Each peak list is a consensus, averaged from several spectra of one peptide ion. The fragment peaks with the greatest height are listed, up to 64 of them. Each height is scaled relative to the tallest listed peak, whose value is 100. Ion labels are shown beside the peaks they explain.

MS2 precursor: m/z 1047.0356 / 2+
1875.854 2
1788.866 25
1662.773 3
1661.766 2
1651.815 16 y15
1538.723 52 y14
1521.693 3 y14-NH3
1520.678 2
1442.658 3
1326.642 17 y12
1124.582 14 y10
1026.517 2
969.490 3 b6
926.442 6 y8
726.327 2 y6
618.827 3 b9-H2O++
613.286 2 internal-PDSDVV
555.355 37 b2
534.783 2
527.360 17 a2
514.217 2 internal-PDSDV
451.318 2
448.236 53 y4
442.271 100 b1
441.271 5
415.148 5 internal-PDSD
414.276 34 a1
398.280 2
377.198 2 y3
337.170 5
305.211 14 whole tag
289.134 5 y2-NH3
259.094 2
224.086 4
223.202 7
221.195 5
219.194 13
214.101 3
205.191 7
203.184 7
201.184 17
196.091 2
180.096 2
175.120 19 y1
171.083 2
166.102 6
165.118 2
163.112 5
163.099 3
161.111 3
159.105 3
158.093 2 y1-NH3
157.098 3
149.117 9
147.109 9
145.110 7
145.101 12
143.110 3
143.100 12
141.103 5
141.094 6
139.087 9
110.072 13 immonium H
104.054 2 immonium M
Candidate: [iTRAQ8plex]-HLPDSDVVSIYDAAMR [very high]
Mods: an iTRAQ 8-plex tag on the N-terminus; Formula: C84[13C]7H145N24[15N]O29S; Calculated mass: 2092.0566 Da; Share of listed intensity explained: 65%; Backbone bonds with an ion: 9 of 15; Order not fixed by the main ion series: P3-D4, S5-D6, S9-I10, Y11-D12, A14-M15

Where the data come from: The sample was sourced from Escherichia coli. Note that fragmentation was by HCD.